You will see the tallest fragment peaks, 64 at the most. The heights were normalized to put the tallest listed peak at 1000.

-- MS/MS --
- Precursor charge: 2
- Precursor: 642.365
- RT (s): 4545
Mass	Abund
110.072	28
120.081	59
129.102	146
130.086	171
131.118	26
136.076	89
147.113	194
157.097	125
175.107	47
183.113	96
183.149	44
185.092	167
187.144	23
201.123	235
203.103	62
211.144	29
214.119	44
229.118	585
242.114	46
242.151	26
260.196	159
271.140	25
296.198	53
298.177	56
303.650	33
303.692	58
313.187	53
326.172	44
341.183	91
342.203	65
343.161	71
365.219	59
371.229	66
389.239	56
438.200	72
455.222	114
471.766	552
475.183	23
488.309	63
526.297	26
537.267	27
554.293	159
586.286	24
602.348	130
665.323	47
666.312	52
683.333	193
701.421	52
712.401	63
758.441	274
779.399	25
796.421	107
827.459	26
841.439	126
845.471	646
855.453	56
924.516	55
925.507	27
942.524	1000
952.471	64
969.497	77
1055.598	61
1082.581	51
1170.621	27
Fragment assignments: y1-H2O 129.102, y1-NH3 130.086, y1 147.113, GV internal 157.097, LP-CO internal 183.149, PS internal 185.092, a2 201.123, LP internal 211.144, VN internal 214.119, b2 229.118, PSG internal 242.114, y2 260.196, GVN internal 271.140, LPS internal 298.177, VNV internal 313.187, DLP internal 326.172, PSGV internal 341.183, b3 342.203, NVE internal 343.161, y3-H2O 371.229, y3 389.239, PSGVN internal 455.222, y9^2 471.766, y4 488.309, PSGVNV internal 554.293, y5 602.348, y6 701.421, y7 758.441, b8-NH3 779.399, b8 796.421, y8-H2O 827.459, y8 845.471, y9-H2O 924.516, y9-NH3 925.507, y9 942.524, y10 1055.598, y11 1170.621
Peptide candidates:
* LDLPSGVNVEIK | very strong, 99%
Mods: none; Elemental formula: C57H98N14O19; Share of listed intensity explained: 79%; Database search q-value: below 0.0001; From protein: Small ribosomal subunit protein uS10 (rpsJ, P48853); Protein's organism: Streptococcus mutans; Neutral mass: 1282.715 Da; Order not fixed by the main ion series: none

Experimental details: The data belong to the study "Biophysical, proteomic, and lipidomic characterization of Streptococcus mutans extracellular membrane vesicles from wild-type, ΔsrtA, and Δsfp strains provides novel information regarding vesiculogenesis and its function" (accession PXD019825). Sample source (organism): Streptococcus mutans serotype C. The sample: material: cytoplasmic membrane; medium: Terleckyj defined medium; genotype: wild type. Digestion was done with trypsin. The measurements were made on Q Exactive HF.